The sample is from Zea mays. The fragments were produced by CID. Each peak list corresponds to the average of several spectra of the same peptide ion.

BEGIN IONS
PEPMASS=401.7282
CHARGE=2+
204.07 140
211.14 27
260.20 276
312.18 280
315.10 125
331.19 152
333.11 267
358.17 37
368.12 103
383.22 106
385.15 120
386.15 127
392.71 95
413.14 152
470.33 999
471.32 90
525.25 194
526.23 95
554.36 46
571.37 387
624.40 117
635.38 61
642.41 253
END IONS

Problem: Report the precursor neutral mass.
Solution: The expression (m/z − 1.00728) × 2 evaluates to 801.442 Da.

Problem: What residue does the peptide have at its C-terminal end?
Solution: K, that is, lysine.

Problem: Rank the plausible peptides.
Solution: C[Carbamidomethyl]ATPILK
Confidence: almost certain

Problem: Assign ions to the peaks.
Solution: [(204.07, "a2"), (211.14, "PI internal"), (260.20, "y2"), (312.18, "TPI internal"), (315.10, "b3-18"), (333.11, "b3"), (383.22, "ATPI internal"), (392.71, "precursor-18^2+"), (470.33, "y4"), (471.32, "y4 13C"), (525.25, "b5-18"), (554.36, "y5-17"), (571.37, "y5"), (624.40, "y6-18"), (642.41, "y6")]

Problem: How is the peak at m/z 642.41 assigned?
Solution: The peak at m/z 642.41 belongs to y6, i.e. the last 6 residues (ATPILK), charge 1+.

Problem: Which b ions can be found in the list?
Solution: b3.

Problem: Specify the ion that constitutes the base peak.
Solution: That peak, m/z 470.33, is y4: the last 4 residues (PILK), charge 1+.